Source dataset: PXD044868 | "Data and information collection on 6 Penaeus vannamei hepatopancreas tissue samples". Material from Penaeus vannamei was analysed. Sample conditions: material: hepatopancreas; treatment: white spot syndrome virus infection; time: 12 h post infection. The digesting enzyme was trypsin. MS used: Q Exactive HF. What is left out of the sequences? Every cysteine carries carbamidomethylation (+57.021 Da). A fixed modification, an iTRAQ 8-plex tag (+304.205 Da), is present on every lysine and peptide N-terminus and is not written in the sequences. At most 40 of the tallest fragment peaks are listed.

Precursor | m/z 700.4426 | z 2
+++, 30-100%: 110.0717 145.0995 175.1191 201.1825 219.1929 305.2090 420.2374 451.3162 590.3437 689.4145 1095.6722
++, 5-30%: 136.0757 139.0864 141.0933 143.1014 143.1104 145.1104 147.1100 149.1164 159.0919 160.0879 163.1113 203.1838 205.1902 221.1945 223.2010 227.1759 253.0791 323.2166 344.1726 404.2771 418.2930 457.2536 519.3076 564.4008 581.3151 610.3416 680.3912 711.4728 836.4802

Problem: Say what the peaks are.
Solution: y(1) +K = 451.3162; y(2) +L = 564.4008; y(3) +F = 711.4728; b(1) +D = 420.2374; b(2) +V = 519.3076; b(3) +A = 590.3437; b(4) +V = 689.4145; b(5) +F = 836.4802

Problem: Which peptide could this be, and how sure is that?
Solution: DVAVFLK (high, 99%)

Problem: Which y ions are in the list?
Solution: y1, y2 and y3.

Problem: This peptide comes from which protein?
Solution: Cytochrome c1, heme protein, mitochondrial (C7M84_004636, A0A3R7QSN8), residues 251 to 257.

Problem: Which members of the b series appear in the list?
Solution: b1, b2, b3, b4 and b5.

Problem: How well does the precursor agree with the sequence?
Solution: m/z (calc) = 700.4421; error = +0.7 ppm.